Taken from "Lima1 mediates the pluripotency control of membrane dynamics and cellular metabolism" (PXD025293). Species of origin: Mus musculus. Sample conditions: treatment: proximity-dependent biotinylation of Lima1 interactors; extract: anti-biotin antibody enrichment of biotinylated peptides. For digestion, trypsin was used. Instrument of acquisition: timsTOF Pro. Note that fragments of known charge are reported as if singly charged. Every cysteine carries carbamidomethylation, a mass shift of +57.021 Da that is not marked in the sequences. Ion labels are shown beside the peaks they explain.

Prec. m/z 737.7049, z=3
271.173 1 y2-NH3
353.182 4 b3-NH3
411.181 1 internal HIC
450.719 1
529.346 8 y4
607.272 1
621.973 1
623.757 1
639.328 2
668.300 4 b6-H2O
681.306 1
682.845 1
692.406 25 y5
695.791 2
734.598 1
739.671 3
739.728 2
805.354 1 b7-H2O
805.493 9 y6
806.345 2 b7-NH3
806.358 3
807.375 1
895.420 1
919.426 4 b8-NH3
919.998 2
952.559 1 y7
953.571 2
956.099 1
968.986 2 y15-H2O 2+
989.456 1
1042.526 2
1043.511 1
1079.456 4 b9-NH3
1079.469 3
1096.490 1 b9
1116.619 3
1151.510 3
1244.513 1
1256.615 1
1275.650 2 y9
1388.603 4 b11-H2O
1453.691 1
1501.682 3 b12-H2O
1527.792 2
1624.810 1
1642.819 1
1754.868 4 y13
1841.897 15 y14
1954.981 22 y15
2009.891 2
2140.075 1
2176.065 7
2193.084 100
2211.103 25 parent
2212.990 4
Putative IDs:
* QQLSNDHICYFLYQILR	confident
Modified residues: only the fixed ones; Precursor mass error: -0.6 ppm; Matched intensity: 47%; Backbone bonds with an ion: 9 of 16; Specificity: one end was not made by the enzyme; Order not fixed by the main ion series: N5-I8, Q14-R17